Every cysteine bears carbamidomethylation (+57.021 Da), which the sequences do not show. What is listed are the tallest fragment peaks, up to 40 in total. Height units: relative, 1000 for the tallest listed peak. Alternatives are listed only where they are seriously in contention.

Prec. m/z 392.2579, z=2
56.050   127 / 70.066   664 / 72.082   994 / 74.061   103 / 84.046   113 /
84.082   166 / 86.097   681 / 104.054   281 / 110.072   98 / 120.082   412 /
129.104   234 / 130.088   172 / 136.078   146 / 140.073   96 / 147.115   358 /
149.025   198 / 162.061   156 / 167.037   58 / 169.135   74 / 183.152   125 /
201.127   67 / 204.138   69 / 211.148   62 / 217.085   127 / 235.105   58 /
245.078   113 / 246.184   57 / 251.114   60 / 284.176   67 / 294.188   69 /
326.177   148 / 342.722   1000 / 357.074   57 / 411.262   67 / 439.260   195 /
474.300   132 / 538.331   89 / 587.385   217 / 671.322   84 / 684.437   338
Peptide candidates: {"VPLDLVK": "fairly confident, 90%", "VPLVEVK": "doubtful, 5%"}
More than one sequence is compatible with the scan.
Mods: none
Elemental formula: C37H66N8O10
Calculated monoisotopic mass: 782.4902 Da
Precursor error: +14.1 ppm
Share of listed intensity explained: 68%
Species: Homo sapiens
Termini: one end was not made by the enzyme
Explained peaks for the leading candidate: [(147.115, "y1"), (246.184, "y2"), (474.300, "y4"), (587.385, "y5"), (684.437, "y6"), (342.722, "y6^2"), (538.331, "b5"), (129.104, "y1-H2O"), (130.088, "y1-NH3"), (169.135, "a2"), (183.152, "internal PL-CO"), (211.148, "internal PL"), (326.177, "internal PLD"), (439.260, "internal PLDL"), (70.066, "imm P"), (72.082, "imm V"), (84.082, "imm K-NH3"), (86.097, "imm L/I")]

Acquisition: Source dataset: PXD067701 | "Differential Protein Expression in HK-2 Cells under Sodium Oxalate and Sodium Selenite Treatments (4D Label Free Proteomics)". Sampled organism(s): Homo sapiens. Sample conditions: strain: HK-2; material: cells; treatment: sodium oxalate. The enzyme used for digestion was trypsin. These are HCD spectra acquired on Q Exactive.